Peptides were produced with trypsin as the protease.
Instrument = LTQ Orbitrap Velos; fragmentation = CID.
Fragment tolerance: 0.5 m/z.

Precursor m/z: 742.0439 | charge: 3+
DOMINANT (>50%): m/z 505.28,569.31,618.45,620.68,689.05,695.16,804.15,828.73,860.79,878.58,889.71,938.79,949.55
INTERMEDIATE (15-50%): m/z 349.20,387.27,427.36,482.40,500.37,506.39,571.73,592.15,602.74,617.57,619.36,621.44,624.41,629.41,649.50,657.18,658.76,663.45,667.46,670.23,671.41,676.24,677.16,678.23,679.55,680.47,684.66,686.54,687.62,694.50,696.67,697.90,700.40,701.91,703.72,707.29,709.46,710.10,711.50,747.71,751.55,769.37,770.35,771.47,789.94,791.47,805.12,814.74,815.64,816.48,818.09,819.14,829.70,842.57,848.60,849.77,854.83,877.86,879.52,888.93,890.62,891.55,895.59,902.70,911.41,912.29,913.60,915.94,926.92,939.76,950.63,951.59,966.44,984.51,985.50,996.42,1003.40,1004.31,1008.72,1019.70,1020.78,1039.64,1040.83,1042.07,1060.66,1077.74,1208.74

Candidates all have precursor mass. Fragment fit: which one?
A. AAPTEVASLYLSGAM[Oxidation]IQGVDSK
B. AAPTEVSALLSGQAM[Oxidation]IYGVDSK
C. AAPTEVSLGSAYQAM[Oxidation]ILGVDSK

C = AAPTEVSLGSAYQAM[Oxidation]ILGVDSK.

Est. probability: 99%
Peaks accounted for: 349.20 = y3 | 505.28 = y5 | 506.39 = y5 iso1 | 569.31 = b6 | 618.45 = y6 | 619.36 = y6 iso1 | 620.68 = y11(2+) | 769.37 = b8 | 804.15 = b16(2+) | 828.73 = y16(2+) | 860.79 = b17(2+) | 878.58 = y8 | 879.52 = y8 iso1 | 938.79 = b19(2+) | 949.55 = y9 | 950.63 = y9 iso1 | 984.51 = b11 | 1039.64 = b21(2+)